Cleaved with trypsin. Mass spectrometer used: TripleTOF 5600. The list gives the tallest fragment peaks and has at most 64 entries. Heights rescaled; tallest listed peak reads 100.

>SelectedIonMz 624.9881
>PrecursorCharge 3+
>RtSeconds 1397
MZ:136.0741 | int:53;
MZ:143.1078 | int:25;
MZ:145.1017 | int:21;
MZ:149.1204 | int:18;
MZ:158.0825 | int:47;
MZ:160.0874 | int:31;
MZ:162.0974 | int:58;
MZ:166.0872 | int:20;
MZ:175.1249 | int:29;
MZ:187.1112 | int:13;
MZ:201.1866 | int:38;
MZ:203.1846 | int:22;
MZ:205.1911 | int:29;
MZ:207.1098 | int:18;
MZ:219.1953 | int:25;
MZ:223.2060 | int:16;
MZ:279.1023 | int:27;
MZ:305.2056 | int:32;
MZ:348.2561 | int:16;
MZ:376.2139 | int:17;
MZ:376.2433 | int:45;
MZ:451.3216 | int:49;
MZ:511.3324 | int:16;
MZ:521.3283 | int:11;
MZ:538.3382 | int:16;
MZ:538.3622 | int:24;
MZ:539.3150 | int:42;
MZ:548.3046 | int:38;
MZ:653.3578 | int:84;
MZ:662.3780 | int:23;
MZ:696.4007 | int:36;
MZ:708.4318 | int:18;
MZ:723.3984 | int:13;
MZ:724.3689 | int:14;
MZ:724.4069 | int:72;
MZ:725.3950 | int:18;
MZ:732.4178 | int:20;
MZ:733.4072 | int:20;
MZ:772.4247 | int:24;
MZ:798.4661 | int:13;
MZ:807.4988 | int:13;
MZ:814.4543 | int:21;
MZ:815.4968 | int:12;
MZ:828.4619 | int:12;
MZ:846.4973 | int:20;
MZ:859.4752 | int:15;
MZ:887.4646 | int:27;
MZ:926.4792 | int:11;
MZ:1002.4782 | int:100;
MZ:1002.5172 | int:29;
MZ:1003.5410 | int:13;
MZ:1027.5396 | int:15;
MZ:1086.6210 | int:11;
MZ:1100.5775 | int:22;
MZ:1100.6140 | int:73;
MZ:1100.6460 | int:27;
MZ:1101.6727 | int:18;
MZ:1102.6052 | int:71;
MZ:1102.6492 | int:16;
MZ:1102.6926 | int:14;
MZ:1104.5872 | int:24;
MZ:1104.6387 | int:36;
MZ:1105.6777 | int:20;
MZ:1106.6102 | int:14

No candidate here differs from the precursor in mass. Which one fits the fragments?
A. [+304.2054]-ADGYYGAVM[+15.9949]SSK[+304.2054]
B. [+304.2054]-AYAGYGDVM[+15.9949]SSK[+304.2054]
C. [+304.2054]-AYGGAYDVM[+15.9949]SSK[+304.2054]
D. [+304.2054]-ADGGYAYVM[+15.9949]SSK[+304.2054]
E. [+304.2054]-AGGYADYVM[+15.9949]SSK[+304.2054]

C; [+304.2054]-AYGGAYDVM[+15.9949]SSK[+304.2054]. b and y ions matched to peaks: 5 for A, 6 for B, 8 for C, 5 for D and 6 for E.

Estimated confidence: 0.99
Identified fragments: 136.0741 (immonium Y), 348.2561 (a1), 376.2433 (b1), 451.3216 (y1), 521.3283 (y2-NH3), 538.3622 (y2), 539.3150 (b2), 653.3578 (b4), 696.4007 (a5), 724.4069 (b5), 772.4247 (y4), 887.4646 (b6), 1002.4782 (b7)